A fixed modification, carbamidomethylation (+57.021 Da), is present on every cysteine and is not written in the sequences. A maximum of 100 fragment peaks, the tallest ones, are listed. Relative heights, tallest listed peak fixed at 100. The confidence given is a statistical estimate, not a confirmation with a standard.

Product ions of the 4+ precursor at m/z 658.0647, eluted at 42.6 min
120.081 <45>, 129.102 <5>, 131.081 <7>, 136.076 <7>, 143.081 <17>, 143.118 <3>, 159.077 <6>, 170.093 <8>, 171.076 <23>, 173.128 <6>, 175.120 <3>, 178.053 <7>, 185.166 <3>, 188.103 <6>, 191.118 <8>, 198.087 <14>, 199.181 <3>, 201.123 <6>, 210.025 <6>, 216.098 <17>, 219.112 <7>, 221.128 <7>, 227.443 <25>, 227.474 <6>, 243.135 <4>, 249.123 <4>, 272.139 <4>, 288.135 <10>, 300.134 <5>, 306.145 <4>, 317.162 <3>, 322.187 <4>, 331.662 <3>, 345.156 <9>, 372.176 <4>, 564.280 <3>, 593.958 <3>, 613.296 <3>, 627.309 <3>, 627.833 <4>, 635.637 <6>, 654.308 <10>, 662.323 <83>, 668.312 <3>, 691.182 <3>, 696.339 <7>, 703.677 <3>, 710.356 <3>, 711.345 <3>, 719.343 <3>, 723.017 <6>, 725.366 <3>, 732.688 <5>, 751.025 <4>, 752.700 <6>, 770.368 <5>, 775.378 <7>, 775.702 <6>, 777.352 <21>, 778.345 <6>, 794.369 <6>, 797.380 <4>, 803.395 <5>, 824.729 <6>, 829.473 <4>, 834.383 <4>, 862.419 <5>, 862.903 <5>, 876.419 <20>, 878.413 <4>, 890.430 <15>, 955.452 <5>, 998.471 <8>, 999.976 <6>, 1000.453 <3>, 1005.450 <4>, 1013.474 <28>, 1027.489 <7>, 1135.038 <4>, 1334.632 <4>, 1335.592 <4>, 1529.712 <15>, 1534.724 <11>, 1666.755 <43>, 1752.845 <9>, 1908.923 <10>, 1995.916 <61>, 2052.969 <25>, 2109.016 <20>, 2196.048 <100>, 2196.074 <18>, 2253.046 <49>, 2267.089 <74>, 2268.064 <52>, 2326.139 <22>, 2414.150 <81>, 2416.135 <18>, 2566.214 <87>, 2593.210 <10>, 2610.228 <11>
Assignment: not identified
Measured neutral mass: 2628.230 Da

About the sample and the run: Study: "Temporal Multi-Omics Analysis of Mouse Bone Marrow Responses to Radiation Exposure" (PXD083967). The sample was sourced from Mus musculus. Bone marrow lysed by sonication in urea/Tris/Rapigest, trypsin digested; LC-MS/MS on Vanquish Neo UHPLC with Orbitrap Exploris 240. Sample conditions: strain: C57BL/6; material: bone marrow; method: proteomics LC-MS/MS, Orbitrap Exploris 240. The proteins underwent trypsin digestion.